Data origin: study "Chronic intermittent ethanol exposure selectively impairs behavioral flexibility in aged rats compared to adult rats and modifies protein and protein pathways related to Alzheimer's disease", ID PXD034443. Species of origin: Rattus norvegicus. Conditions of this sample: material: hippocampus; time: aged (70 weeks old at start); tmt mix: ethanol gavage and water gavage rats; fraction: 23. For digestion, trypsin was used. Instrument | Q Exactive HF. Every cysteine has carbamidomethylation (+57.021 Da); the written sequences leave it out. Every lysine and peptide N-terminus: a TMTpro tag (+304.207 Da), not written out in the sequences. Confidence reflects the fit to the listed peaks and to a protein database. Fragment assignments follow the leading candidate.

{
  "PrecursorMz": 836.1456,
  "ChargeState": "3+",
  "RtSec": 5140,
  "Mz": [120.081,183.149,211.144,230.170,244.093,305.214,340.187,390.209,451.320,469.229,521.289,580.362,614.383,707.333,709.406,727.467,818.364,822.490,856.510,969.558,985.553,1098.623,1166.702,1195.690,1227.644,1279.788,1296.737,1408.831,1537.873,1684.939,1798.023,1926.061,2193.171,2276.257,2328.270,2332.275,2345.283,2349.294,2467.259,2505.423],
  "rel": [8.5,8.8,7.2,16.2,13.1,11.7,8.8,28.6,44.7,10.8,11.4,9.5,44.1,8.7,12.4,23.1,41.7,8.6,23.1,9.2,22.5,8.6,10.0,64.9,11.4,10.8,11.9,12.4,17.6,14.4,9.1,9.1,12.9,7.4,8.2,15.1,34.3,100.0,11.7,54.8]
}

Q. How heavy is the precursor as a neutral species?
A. Using (m/z − 1.00728) × 3, the mass is 2505.415 Da.

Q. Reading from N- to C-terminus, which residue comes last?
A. Lysine, K.

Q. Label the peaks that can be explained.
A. 451.320 (y1); 580.362 (y2); 709.406 (y3); 822.490 (y4); 969.558 (y5); 1227.644 (y7); 521.289 (b2); 1166.702 (b5); 1279.788 (b6); 1408.831 (b7); 1537.873 (b8); 1684.939 (b9); 1798.023 (b10); 120.081 (immonium F); 305.214 (tag ion)

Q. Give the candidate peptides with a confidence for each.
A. {"TDVNKIEEFLEEK": "99%"}